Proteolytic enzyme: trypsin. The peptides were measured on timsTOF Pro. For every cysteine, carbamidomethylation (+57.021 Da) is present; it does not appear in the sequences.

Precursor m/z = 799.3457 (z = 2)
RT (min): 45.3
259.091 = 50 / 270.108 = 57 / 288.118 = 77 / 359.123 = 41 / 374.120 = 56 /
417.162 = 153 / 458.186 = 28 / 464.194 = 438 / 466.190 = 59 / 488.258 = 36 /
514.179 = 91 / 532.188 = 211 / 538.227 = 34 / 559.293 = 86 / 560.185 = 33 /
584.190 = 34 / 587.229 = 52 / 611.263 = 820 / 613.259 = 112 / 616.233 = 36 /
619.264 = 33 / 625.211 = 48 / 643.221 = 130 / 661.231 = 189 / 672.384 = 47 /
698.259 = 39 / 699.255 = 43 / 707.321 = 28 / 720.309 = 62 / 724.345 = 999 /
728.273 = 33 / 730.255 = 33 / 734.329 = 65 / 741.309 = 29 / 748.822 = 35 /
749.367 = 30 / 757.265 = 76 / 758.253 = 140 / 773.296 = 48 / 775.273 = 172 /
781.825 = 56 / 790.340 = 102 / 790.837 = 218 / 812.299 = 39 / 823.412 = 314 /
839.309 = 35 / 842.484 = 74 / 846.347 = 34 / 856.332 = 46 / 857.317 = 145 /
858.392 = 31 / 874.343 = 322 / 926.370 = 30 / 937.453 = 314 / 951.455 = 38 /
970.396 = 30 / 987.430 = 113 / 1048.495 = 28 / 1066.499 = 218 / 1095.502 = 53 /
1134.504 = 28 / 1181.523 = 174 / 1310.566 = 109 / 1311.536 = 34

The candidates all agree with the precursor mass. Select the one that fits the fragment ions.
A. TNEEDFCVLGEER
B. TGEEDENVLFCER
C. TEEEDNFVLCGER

B
The b and y ion matches total 1 for A, 18 for B and 1 for C.

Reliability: very high, 99%
Fragment annotation: 259.091 [internal-EE]; 270.108 [b3-H2O]; 288.118 [b3]; 374.120 [internal-EED]; 417.162 [b4]; 458.186 [internal-DENV]; 464.194 [y3]; 514.179 [b5-H2O]; 532.188 [b5]; 611.263 [y4]; 643.221 [b6-H2O]; 661.231 [b6]; 707.321 [y5-NH3]; 720.309 [y11^2+]; 724.345 [y5]; 748.822 [y12^2+]; 757.265 [b7-H2O]; 758.253 [b7-NH3]; 775.273 [b7]; 790.340 [parent-H2O^2+]; 790.837 [parent-NH3^2+]; 823.412 [y6]; 846.347 [a8]; 856.332 [b8-H2O]; 857.317 [b8-NH3]; 874.343 [b8]; 937.453 [y7]; 970.396 [b9-NH3]; 987.430 [b9]; 1048.495 [y8-H2O]; 1066.499 [y8]; 1134.504 [b10]; 1181.523 [y9]; 1310.566 [y10]